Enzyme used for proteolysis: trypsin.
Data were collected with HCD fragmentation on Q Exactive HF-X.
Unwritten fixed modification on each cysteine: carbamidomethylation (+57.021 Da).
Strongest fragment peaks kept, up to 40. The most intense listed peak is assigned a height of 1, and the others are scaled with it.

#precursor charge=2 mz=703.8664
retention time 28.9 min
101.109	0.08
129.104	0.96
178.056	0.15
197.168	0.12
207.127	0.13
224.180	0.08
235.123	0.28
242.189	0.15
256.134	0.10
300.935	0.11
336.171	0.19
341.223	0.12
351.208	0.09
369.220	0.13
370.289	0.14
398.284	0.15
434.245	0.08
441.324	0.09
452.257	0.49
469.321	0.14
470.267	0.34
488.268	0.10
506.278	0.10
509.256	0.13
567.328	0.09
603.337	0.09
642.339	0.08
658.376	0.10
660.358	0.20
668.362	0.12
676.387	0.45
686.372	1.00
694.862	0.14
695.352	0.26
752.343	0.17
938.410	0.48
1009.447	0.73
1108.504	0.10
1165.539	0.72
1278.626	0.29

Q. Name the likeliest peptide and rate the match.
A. KLGVAGENEYNGR
Assignment confidence: 99%
Close rivals: none in contention

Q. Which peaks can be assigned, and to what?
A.
1009.447,y9
1165.539,y11
938.410,y8
1278.626,y12
695.352,precursor-NH3^2
752.343,y6
398.284,b4
242.189,b2
370.289,a4
694.862,precursor-H2O^2
469.321,b5
509.256,y4
341.223,int(LGVA)
441.324,a5
101.109,a1
224.180,b2-H2O